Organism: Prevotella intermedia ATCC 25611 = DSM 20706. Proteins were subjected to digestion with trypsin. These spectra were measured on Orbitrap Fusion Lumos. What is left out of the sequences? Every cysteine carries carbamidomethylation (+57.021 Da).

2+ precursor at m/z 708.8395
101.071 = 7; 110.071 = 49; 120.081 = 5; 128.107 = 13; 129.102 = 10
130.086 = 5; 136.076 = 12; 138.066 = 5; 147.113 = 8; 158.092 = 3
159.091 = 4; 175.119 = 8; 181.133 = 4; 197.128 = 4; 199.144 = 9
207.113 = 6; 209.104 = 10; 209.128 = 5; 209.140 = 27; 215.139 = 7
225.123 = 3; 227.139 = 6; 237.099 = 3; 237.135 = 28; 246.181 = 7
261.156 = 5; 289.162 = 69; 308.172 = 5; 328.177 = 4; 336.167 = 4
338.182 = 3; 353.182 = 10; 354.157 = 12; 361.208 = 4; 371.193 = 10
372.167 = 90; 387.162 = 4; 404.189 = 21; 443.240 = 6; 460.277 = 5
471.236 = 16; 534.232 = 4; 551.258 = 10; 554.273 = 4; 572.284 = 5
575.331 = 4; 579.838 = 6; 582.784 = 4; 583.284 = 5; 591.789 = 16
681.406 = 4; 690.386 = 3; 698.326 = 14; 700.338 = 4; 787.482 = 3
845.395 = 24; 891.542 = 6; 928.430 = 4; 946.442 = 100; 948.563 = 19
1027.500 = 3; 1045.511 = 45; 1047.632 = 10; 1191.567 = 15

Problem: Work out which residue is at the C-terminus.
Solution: R (arginine).

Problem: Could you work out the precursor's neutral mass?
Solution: The neutral mass is 1415.664 Da, from (m/z − 1.00728) × 2.

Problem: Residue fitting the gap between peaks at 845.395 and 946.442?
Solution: Observed difference: 101.047. Matching residue: threonine (T). Residue mass: 101.048.

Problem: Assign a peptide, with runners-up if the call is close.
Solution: YAHVTFFFN(deam)GGR
Estimated confidence: 0.99

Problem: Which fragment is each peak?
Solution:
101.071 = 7 unknown; 110.071 = 49 Imm-H; 120.081 = 5 Imm-F; 128.107 = 13 unknown; 129.102 = 10 unknown
130.086 = 5 unknown; 136.076 = 12 Imm-Y; 138.066 = 5 unknown; 147.113 = 8 unknown; 158.092 = 3 y1-NH3
159.091 = 4 unknown; 175.119 = 8 y1; 181.133 = 4 unknown; 197.128 = 4 unknown; 199.144 = 9 unknown
207.113 = 6 a2; 209.104 = 10 internal-AH; 209.128 = 5 unknown; 209.140 = 27 internal-HV-CO; 215.139 = 7 unknown
225.123 = 3 unknown; 227.139 = 6 unknown; 237.099 = 3 unknown; 237.135 = 28 internal-HV; 246.181 = 7 unknown
261.156 = 5 unknown; 289.162 = 69 y3; 308.172 = 5 internal-AHV; 328.177 = 4 unknown; 336.167 = 4 unknown
338.182 = 3 internal-HVT; 353.182 = 10 unknown; 354.157 = 12 b3-H2O; 361.208 = 4 unknown; 371.193 = 10 unknown
372.167 = 90 b3; 387.162 = 4 y4-NH3; 404.189 = 21 y4; 443.240 = 6 a4; 460.277 = 5 unknown
471.236 = 16 b4; 534.232 = 4 y5-NH3; 551.258 = 10 y5; 554.273 = 4 b5-H2O; 572.284 = 5 b5
575.331 = 4 unknown; 579.838 = 6 unknown; 582.784 = 4 y10-H2O^2; 583.284 = 5 y10-H2O^2 isotope; 591.789 = 16 y10^2
681.406 = 4 unknown; 690.386 = 3 unknown; 698.326 = 14 y6; 700.338 = 4 unknown; 787.482 = 3 unknown
845.395 = 24 y7; 891.542 = 6 unknown; 928.430 = 4 y8-H2O; 946.442 = 100 y8; 948.563 = 19 unknown
1027.500 = 3 y9-H2O; 1045.511 = 45 y9; 1047.632 = 10 unknown; 1191.567 = 15 unknown

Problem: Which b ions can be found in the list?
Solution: b3, b4 and b5.

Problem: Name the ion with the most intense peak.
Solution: You are looking at y8 at m/z 946.442, which corresponds to the last 8 residues (TFFFNGGR), charge 1+.

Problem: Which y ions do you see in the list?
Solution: y1, y3, y4, y5, y6, y7, y8, y9 and y10.

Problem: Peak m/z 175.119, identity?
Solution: You are looking at y1 at m/z 175.119, which corresponds to the last residue (R), charge 1+.